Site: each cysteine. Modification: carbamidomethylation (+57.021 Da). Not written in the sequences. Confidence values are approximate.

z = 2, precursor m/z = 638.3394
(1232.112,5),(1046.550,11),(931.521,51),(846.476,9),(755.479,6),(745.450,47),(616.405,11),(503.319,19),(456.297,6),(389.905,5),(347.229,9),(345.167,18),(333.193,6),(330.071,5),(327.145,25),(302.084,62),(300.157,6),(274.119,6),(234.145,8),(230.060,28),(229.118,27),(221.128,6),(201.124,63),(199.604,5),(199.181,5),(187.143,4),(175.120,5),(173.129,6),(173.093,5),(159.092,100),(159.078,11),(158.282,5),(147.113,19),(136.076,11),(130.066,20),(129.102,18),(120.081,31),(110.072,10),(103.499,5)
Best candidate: ASWWELGVLSK (very strong, 99%)
Modified residues: none
Error: -1.3 ppm
Cleavages seen: 8 of 10
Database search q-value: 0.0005
Observed mass: 1274.664 Da
Fragment annotation: 147.113 = y1, 234.145 = y2, 347.229 = y3, 503.319 = y5, 616.405 = y6, 745.450 = y7, 931.521 = y8, 159.078 = b2, 129.102 = y1-H2O, 327.145 = b3-H2O, 173.129 = LS-CO internal, 201.124 = LS internal, 274.119 = SW internal, 300.157 = ELG internal, 159.092 = imm. W

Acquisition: Material from Arabidopsis thaliana was analysed. Enzyme used for proteolysis: trypsin. Tandem mass spectra were obtained on Q Exactive HF by means of HCD fragmentation.